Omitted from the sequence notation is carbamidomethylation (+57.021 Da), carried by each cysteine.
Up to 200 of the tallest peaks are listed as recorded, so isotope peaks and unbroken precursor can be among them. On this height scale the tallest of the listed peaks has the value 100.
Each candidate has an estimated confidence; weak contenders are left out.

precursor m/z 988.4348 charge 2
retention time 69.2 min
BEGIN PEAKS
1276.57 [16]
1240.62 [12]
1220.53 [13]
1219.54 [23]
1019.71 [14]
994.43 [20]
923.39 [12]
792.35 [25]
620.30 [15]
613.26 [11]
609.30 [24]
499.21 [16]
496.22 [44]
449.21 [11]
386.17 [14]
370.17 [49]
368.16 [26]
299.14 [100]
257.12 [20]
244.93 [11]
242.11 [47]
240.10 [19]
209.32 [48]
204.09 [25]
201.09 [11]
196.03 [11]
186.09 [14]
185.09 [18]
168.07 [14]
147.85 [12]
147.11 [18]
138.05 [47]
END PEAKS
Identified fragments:
y1	147.11
b2	185.09
AGG internal	186.09
AE internal	201.09
b3	242.11
AGGA internal	257.12
b4	299.14
b5	370.17
b6	499.21
b8	613.26
y5	620.30
y7	792.35
y8	923.39
y9	994.43
y12	1219.54
y13	1276.57
Proposed sequence: [+42.0106]-AAGGAEGGSGPGAAMGDCAEIK, high, 99%
Theoretical neutral mass: 1974.8411 Da; Matched intensity: 55%; Backbone bonds with an ion: 13 of 21; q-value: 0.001; Source protein: DM1 locus, WD repeat containing (DMWD, A0ABI8AJI6); Location: 2-23; Species: Felis catus; Observed mass: 1974.855 Da; Residues whose order the peaks leave open: A1-A2, P11-A13, G16-D17, C18-I21

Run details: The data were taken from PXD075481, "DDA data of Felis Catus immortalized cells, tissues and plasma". Source species: Felis catus. Proteins were proteolysed with trypsin. Setup: Q Exactive HF, HCD.